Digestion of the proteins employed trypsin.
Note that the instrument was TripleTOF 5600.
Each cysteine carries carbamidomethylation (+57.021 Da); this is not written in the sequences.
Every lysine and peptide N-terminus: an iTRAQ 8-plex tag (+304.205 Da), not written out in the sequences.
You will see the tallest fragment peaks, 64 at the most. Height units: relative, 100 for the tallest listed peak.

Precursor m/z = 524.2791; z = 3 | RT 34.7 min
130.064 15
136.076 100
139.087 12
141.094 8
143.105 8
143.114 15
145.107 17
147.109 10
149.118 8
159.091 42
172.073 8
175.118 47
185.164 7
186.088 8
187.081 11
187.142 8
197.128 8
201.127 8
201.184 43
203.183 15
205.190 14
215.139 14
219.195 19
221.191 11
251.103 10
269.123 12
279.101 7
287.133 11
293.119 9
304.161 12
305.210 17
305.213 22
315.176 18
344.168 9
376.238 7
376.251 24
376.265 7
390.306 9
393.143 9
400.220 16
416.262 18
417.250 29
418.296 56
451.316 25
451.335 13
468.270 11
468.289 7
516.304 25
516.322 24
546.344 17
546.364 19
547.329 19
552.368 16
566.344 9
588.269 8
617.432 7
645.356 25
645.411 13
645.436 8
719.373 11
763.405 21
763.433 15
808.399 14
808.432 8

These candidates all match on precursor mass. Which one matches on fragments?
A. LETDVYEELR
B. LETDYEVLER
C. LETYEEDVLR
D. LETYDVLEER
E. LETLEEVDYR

Result: B, LETDYEVLER. b and y ions with a match: 6 for A, 9 for B, 3 for C, 5 for D and 3 for E.

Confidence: high
Peak identities: y1+ at 175.118, y2+ at 304.161, y3+ at 417.250, y4+ at 516.322, y5+ at 645.356, y6+ at 808.432, b1+ at 418.296, b2+ at 547.329, b4+ at 763.405, y2-NH3+ at 287.133, y3-NH3+ at 400.220, a1+ at 390.306, imm(Y) at 136.076, whole tag at 305.213